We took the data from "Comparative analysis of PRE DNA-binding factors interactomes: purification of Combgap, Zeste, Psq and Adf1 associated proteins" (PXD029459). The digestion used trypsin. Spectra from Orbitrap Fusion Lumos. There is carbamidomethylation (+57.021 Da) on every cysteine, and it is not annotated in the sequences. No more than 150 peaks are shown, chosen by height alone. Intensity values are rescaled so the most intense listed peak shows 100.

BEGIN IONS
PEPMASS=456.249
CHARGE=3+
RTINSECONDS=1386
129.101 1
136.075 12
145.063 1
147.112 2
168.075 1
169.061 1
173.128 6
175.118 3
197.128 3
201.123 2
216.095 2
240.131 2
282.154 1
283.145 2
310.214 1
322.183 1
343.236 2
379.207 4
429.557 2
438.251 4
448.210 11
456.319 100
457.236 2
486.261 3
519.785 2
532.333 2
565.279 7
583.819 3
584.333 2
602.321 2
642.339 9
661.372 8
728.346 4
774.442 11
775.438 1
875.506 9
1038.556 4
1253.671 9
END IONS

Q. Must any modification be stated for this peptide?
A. Modifications to report: none.

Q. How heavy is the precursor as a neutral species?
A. Computed: 1365.725 Da. Method: (m/z − 1.00728) × 3.

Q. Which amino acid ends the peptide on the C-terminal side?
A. The residue is arginine (R).

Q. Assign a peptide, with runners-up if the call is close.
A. LSGAYTLEQTKR
Confidence: firm, 99%
Could also be: none close

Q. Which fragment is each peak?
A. [(136.08, "immonium Y"), (173.13, "a2"), (175.12, "y1"), (201.12, "b2"), (240.13, "b3-H2O"), (322.18, "y5-H2O++"), (379.21, "y6-NH3++"), (438.25, "y7++"), (519.79, "y8++"), (583.82, "y10++"), (661.37, "y5"), (774.44, "y6"), (775.44, "y6 13C"), (875.51, "y7"), (1038.56, "y8"), (1253.67, "y11")]